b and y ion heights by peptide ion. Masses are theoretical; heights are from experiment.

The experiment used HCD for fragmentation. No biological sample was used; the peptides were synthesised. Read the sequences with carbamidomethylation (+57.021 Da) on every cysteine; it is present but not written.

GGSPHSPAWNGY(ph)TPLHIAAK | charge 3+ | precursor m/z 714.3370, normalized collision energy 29
147.113 23 y1
218.150 11 y2
289.187 36 y3
375.237 34 y7++
402.271 21 y4
425.761 22 y8++
436.194 14 b5
439.201 5 b9++
496.223 12 b10++
523.226 32 b6
524.733 12 b11++
539.330 30 y5
575.786 46 y10++
632.808 35 y11++
646.248 17 b12++
652.414 6 y6
691.316 53 b8
696.772 5 b13++
725.848 6 y12++
749.467 100 y7
850.515 57 y8
853.409 6 y15++
870.370 17 b16++
877.395 40 b9
921.938 5 y16++
926.912 6 b17++
970.464 5 y17++
991.438 22 b10
997.949 11 b19++
1048.459 12 b11
1150.566 47 y10
1264.609 11 y11
1291.489 5 b12

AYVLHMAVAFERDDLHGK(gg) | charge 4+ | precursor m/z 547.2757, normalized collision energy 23
235.108 25 b2
261.156 3 y1
284.664 9 y4++
318.177 3 y2
334.176 6 b3
447.260 2 b4
580.614 21 y14+++
584.319 4 b5
615.797 5 y9++
618.309 28 y15+++
651.332 100 y16+++
700.849 8 y11++
705.686 22 y17+++
736.368 4 y12++
786.397 3 b7
801.888 9 y13++
809.888 16 b14++
866.430 3 b15++
870.418 4 y14++
885.465 3 b8

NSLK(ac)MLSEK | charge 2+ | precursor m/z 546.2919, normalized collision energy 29
147.113 32 y1
202.082 29 b2
276.155 4 y2
315.166 17 b3
363.187 34 y3
389.212 12 y6++
445.754 26 y7++
476.271 24 y4
485.272 10 b4
489.270 9 y8++
607.312 75 y5
777.417 100 y6
890.502 54 y7
977.534 9 y8